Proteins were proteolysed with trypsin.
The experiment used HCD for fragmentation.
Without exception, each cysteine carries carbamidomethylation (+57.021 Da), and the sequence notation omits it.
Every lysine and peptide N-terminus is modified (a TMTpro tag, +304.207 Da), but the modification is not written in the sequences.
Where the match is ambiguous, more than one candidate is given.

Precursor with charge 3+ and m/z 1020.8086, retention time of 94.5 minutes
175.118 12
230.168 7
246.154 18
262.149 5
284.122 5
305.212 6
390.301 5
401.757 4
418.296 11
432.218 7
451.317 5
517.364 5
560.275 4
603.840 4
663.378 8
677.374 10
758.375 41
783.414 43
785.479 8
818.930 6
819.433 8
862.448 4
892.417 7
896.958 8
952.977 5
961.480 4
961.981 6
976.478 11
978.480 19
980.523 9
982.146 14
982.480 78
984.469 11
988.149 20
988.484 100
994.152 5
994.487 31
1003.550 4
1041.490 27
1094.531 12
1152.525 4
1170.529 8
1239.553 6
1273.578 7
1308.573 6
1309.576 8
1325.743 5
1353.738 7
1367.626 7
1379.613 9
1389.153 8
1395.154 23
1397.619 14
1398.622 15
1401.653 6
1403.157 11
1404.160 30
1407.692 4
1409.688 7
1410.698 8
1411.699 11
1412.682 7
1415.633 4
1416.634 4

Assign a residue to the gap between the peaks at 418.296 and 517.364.
Gap of 99.068 observed, consistent with residue mass 99.068 for valine (V).

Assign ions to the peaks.
175.118 → y1
246.154 → y2
432.218 → y4
560.275 → y5
758.375 → y7
984.469 → y9
1041.490 → y10
1170.529 → y11
418.296 → b1
517.364 → b2
401.757 → b4²⁺
603.840 → b8²⁺
1353.738 → b9
677.374 → b9²⁺
783.414 → b11²⁺
818.930 → b12²⁺
862.448 → b13²⁺
1152.525 → y11-H2O
1239.553 → y12-H3PO4
1397.619 → y14-H3PO4
785.479 → b4-NH3
896.958 → b14-H3PO4²⁺
961.480 → b15-H3PO4²⁺
390.301 → a1
1325.743 → a9
988.149 → prec-H3PO4³⁺
284.122 → internal PDA
305.212 → tag ion
819.433 → b12²⁺ iso1
961.981 → b15-H3PO4²⁺ iso1
1398.622 → y14-H3PO4 iso1

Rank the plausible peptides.
IVERPYSGFPDASS(ph)EGPEPTQGEAR 98%

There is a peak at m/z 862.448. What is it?
Peak at m/z 862.448, assigned b13²⁺: the first 13 residues (IVERPYSGFPDAS), charge 2+.